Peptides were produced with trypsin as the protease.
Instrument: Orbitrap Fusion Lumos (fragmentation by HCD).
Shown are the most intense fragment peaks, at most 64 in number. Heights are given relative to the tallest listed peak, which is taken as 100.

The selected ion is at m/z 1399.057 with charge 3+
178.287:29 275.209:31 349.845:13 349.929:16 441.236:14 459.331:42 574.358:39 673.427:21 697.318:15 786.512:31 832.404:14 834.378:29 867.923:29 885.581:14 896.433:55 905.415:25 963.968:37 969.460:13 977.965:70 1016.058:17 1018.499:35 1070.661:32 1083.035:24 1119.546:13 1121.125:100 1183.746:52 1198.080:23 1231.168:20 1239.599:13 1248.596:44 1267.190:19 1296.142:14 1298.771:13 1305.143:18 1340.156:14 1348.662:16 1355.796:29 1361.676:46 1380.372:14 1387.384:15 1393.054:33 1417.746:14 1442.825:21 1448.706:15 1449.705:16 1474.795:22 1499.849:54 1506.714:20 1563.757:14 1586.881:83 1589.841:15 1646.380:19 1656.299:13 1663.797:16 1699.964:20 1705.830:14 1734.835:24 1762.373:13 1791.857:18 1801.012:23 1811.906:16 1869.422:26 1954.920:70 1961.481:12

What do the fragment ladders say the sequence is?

The precursor, m/z 1399.057 with charge state 3+, has neutral mass 4194.149 Da.

Reading from the C-terminal end, the y series starts at water plus a proton (19.018):
y2 275.209: +256.191 = perhaps K + K
y4 459.331: +184.122 = a gap that could be A + L/I
y5 574.358: +115.027 = D
y6 673.427: +99.069 = V
y7 786.512: +113.085 = L/I
y8 885.581: +99.069 = V
y10 1070.661: +185.080 = a gap that could be A + N, or G + Q
y11 1183.746: +113.085 = L/I
y12 1298.771: +115.025 = D
y13 1355.796: +57.025 = G
y14 1442.825: +87.029 = S
y15 1499.849: +57.024 = G
y16 1586.881: +87.032 = S
y17 1699.964: +113.083 = L/I
y18 1801.012: +101.048 = T
Delta (MH+ - last y): 2394.14 = a gap of unknown composition

Start at 1.007 (a proton) and follow the b series from the N-terminus:
b(n) 697.318: +696.311 = a gap of unknown composition
b(n) 834.378: +137.060 = H
b(n) 905.415: +71.037 = A
b(n) 1018.499: +113.084 = L/I
b(n) 1119.546: +101.047 = T
b(n) 1248.596: +129.050 = E
b(n) 1361.676: +113.080 = L/I
b(n) 1448.706: +87.030 = S
b(n) 1663.797: +215.091 = a gap that could be N + T, or Q + S
b(n) 1734.835: +71.038 = A
b(n) 1791.857: +57.022 = G
b(n) 1954.920: +163.063 = Y

Joining the ladders at b 1954.920 and y 1801.012: 440.23 = a gap of unknown composition

From these steps alone: <696.311>HALTELS<215.091>AGY<440.23>TLSGSGDL<185.080>VLVD<184.122><256.191>. Leu and Ile weigh the same, so both are written L.

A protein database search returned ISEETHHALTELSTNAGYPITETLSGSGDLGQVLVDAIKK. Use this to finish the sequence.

Gap 696.311 -> ISEETH (696.308)
Gap 215.091 -> TN (215.091)
Gap 440.23 -> PITE (440.227)
Gap 185.080 -> GQ (185.080)
Gap 184.122 -> AI (184.121)
Gap 256.191 -> KK (256.190)
Its calculated mass is 4194.133 Da, and the precursor gives 4194.149.

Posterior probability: 0.99
Fragment ions:
y2 275.209
y4 459.331
y5 574.358
y6 673.427
y7 786.512
y8 885.581
y10 1070.661
y11 1183.746
y12 1298.771
y13 1355.796
y14 1442.825
y15 1499.849
y16 1586.881
y17 1699.964
y18 1801.012
y20^2 1016.058
y22^2 1121.125
y24^2 1231.168
y28^2 1417.746
b6 697.318
b7 834.378
b8 905.415
b9 1018.499
b10 1119.546
b11 1248.596
b12 1361.676
b13 1448.706
b15 1663.797
b15^2 832.404
b16 1734.835
b16^2 867.923
b17 1791.857
b17^2 896.433
b18 1954.920
b18^2 977.965
b20^2 1083.035
b22^2 1198.080
b24^2 1305.143
b25^2 1348.662
b29^2 1506.714
b18-NH3^2 969.460
b23-H2O^2 1239.599
b24-H2O^2 1296.142
b25-NH3^2 1340.156
p-H2O^3 1393.054
int PITE 441.236
b13 isotope 1449.705